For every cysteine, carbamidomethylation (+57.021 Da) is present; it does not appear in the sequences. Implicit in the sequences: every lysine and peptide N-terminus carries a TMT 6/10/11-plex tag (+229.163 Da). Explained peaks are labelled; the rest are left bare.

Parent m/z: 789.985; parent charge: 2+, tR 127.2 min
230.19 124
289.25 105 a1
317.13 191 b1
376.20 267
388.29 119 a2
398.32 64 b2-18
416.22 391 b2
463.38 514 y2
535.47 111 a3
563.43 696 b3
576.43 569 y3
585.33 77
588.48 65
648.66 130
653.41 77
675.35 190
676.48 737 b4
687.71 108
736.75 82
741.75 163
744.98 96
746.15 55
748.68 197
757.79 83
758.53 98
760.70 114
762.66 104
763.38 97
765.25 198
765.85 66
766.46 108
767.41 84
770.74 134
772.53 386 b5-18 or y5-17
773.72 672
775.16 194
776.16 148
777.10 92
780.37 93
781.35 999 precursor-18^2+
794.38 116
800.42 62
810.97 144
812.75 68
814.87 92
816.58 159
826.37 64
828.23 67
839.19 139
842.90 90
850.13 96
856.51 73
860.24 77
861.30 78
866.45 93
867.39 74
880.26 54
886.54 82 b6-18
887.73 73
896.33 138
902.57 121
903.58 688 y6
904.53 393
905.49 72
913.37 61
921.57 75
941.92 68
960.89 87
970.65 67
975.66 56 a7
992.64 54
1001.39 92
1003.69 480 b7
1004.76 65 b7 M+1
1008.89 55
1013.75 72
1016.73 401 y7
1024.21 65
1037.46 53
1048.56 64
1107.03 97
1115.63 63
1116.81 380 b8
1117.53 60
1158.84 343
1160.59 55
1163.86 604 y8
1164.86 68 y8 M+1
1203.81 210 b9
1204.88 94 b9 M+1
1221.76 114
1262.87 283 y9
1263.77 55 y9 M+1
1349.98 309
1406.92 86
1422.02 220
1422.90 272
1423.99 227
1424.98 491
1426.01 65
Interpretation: SVFINNVLSK
Match probability: 0.99
Chemical formula: C67[13C]8H125N15[15N]2O19
Matched intensity: 47%
Cleavages seen: 7 of 9
From protein: Protein ELYS (AHCTF1, Q8WYP5)
Protein positions: 1052-1061
Order not fixed by the main ion series: N5-V7

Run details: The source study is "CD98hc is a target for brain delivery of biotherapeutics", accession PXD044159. Sample organism: Homo sapiens. The digesting enzyme was trypsin. These are CID spectra acquired on Orbitrap Fusion. Low-resolution MS/MS; allow 0.5 m/z on fragment masses.